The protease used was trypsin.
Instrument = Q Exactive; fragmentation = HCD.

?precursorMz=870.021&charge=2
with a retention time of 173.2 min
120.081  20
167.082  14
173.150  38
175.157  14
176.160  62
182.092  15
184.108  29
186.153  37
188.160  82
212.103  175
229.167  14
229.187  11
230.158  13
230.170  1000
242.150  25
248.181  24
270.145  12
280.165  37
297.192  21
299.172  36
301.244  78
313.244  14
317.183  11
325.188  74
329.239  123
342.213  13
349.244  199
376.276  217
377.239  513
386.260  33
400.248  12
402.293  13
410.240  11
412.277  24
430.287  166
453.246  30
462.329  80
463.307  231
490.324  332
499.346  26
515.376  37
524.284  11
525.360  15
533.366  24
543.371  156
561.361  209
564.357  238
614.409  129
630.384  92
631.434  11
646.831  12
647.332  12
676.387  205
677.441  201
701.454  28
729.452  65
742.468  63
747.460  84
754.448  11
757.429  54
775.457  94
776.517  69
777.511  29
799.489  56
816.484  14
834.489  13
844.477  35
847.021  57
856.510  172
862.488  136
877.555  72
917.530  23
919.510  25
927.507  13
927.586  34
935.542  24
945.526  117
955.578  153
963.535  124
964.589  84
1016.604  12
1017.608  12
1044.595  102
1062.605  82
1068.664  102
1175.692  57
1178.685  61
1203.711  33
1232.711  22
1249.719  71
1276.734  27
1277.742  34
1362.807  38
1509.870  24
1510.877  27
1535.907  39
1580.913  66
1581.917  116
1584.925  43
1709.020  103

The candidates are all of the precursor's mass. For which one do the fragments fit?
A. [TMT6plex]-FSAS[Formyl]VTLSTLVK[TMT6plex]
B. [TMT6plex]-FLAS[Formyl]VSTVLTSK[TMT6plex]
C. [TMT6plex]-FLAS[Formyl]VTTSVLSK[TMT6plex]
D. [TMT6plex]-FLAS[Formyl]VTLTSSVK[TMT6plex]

B
Matches among the b and y ions: 5 for A, 19 for B, 12 for C and 10 for D.

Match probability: 85%
Annotation: 376.276 y1; 463.307 y2; 564.357 y3; 677.441 y4; 877.555 y6; 964.589 y7; 1178.685 y9; 1249.719 y10; 1362.807 y11; 377.239 b1; 490.324 b2; 561.361 b3; 676.387 b4; 775.457 b5; 862.488 b6; 963.535 b7; 1062.605 b8; 1175.692 b9; 1276.734 b10; 844.477 b6-H2O; 945.526 b7-H2O; 1044.595 b8-H2O; 349.244 a1; 462.329 a2; 533.366 a3; 747.460 a5; 834.489 a6; 935.542 a7; 120.081 F immonium; 230.170 cleaved tag; 1277.742 b10 isotope